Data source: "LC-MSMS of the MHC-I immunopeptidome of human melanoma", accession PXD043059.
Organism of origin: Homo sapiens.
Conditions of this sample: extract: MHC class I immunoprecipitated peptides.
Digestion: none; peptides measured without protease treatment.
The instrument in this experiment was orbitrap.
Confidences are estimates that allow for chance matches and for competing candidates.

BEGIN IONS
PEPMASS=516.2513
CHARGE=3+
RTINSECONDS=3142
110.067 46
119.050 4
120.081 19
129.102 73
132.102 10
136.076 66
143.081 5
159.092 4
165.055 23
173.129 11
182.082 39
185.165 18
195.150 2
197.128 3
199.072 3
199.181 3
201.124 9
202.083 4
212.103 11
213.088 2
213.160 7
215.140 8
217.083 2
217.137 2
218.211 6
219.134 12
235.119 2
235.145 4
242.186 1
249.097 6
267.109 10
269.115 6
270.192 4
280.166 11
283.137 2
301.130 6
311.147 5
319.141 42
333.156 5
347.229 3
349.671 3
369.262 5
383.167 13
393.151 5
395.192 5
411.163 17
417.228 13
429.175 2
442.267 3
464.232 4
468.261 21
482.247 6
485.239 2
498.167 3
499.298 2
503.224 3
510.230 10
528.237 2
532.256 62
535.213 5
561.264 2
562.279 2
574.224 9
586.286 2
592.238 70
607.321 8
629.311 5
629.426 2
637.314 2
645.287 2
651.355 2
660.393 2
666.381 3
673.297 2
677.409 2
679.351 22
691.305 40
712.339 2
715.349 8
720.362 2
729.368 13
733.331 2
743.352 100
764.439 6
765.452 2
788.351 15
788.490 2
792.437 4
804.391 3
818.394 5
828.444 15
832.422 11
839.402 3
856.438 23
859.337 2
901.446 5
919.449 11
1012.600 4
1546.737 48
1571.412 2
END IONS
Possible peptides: {"RIM[+15.9949]DPNIVGSEHY": "99%"}
Calculated monoisotopic mass: 1545.7246 Da | Precursor error: +4.8 ppm | Matched intensity: 59% | Precursor neutral mass: 1545.732 Da | Order not shown by the fragments: R1-I2, S10-E11
Peaks accounted for:
- 136.076: immonium Y
- 182.082: y_1
- 185.165: internal-IV-CO
- 199.072: internal-SE-H2O
- 212.103: internal-PN
- 213.088: internal-DP
- 213.160: internal-IV
- 217.083: internal-SE
- 249.097: internal-EH-H2O
- 267.109: internal-EH
- 270.192: b_2
- 301.130: y_2-H2O
- 319.141: y_2
- 411.163: internal-GSEH
- 417.228: b_3
- 468.261: b_4-CH4SO
- 532.256: b_4
- 535.213: y_4
- 574.224: y_5-H2O
- 592.238: y_5
- 629.311: b_5
- 673.297: y_6-H2O
- 679.351: b_6-CH4SO
- 691.305: y_6
- 743.352: b_6
- 792.437: b_7-CH4SO
- 804.391: y_7
- 828.444: a_7
- 856.438: b_7
- 1546.737: precursor